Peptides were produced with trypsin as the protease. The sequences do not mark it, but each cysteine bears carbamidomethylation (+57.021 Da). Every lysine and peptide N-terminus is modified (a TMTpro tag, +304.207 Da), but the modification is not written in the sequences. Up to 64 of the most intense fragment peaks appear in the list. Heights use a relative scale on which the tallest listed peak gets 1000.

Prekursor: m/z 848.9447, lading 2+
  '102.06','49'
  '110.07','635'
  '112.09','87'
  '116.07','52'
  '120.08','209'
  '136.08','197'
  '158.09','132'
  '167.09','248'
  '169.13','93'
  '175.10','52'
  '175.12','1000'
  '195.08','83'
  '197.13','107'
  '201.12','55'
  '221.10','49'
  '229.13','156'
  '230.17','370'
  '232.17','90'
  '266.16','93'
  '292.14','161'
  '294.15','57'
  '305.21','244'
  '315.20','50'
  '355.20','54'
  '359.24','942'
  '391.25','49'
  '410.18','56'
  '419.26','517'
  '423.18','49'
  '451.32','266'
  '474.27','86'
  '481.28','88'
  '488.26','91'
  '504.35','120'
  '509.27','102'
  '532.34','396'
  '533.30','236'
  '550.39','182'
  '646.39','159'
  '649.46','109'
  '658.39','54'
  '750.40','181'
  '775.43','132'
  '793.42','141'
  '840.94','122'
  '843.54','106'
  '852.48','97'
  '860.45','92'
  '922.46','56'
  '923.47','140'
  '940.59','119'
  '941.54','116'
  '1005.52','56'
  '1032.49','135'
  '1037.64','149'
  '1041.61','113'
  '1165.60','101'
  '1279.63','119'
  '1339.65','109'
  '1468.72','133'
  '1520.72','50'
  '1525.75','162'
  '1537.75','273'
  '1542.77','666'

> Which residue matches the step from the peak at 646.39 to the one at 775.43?
Between the peaks lies a gap of 129.04, matching glutamate (E), for which the residue mass is 129.04.

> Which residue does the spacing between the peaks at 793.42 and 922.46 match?
The spacing of 129.04 matches glutamate (E), whose residue mass is 129.04.

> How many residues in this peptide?
Its length is 12 residues.

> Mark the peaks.
175.12,y1 +R
359.24,y3 +IA
474.27,y4 +D
793.42,y7 +TAF
922.46,y8 +E
419.26,b1 +N
533.30,b2 +N
646.39,b3 +L
775.43,b4 +E
1005.52,b6 +ET
158.09,y1-NH3
229.13,y2-NH3
102.06,imm. E
112.09,imm. R-NH3
120.08,imm. F
305.21,whole tag

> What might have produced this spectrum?
NNLEETAFDIAR
Assignment confidence: almost certain

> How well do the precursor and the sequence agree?
The calculated m/z is 848.9449, so the error is -0.2 ppm.

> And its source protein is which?
Ankyrin repeat domain-containing protein 49 (ANKRD49, Q8WVL7), residues 206 to 217.

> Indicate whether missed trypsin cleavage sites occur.
None were missed.